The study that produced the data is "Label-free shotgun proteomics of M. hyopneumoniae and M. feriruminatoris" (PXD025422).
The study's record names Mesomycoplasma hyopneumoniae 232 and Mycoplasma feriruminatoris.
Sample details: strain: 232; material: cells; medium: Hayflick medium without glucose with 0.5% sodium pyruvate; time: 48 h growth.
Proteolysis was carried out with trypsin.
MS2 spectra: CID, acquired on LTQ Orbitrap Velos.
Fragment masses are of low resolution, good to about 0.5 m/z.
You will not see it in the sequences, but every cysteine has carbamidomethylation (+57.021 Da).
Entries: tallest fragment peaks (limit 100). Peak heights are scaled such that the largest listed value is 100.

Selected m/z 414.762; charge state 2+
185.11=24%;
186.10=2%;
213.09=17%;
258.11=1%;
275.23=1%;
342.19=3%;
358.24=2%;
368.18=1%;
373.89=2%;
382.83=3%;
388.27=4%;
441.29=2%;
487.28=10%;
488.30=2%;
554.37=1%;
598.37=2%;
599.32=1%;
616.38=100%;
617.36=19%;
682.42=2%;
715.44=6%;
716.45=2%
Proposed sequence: LVEVLQK
Certainty: 99%
Formula: C38H69N9O11
Backbone bonds with an ion: 6 of 6
From protein: Small ribosomal subunit protein uS17 (rpsQ, Q601K5)
Residues the ladder does not order: none
Ions assigned: a2 = 185.11, b2 = 213.09, y2 = 275.23, b3 = 342.19, y3 = 388.27, b4 = 441.29, y4 = 487.28, y4 isotope = 488.30, b5 = 554.37, y5-H2O = 598.37, y5 = 616.38, y5 isotope = 617.36, b6 = 682.42, y6 = 715.44, y6 isotope = 716.45